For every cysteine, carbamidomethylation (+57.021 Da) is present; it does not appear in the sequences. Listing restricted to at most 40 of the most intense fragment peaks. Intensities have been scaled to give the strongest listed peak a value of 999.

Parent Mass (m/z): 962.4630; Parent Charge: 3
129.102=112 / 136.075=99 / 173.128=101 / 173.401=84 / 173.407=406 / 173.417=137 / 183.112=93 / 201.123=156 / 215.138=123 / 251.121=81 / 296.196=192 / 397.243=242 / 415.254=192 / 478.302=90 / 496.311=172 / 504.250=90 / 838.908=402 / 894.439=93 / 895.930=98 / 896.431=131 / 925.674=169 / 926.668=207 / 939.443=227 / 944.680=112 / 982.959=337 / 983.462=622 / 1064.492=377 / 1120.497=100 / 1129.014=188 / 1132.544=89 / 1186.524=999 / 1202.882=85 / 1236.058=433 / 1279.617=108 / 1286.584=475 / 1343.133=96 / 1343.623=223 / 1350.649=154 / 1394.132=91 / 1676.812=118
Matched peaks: [(504.250, "y4"), (894.439, "y7 +YNI"), (1132.544, "y9 +TH"), (1279.617, "y10 +F"), (1350.649, "y11 +A"), (1676.812, "y14 +PTQ"), (838.908, "y14(2+)"), (895.930, "y15(2+) +N"), (939.443, "y16(2+) +S"), (982.959, "y17(2+) +S"), (1064.492, "y18(2+) +Y"), (1129.014, "y19(2+) +E"), (1186.524, "y20(2+) +D"), (1236.058, "y21(2+) +V"), (1286.584, "y22(2+) +T"), (1343.133, "y23(2+) +I"), (201.123, "b2 +VT"), (415.254, "b4 +IT"), (1120.497, "y19-NH3(2+)"), (183.112, "b2-H2O"), (296.196, "b3-H2O"), (397.243, "b4-H2O"), (496.311, "b5-H2O"), (173.128, "a2"), (215.138, "int. TI"), (136.075, "Imm-Y"), (896.431, "y15(2+) iso1"), (983.462, "y17(2+) iso1")]
Top hit: VTITVDEYSSNPTQAFTHYNINQSR
Match confidence: 99%
Theoretical neutral mass: 2884.3628 Da; Mass error: +1.5 ppm; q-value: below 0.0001; Protein: Metallophosphoesterase MPPED2 (MPPED2, Q15777); Species: Homo sapiens; Neutral mass: 2884.367 Da; Stretches of unproven order: V1-T2, P12-Q14, T17-H18, Y19-I21, N22-R25

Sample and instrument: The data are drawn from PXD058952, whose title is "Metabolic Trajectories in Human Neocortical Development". Source species: Homo sapiens. Proteolysis: trypsin. For these measurements the instrument was Orbitrap Fusion and fragmentation was done by HCD.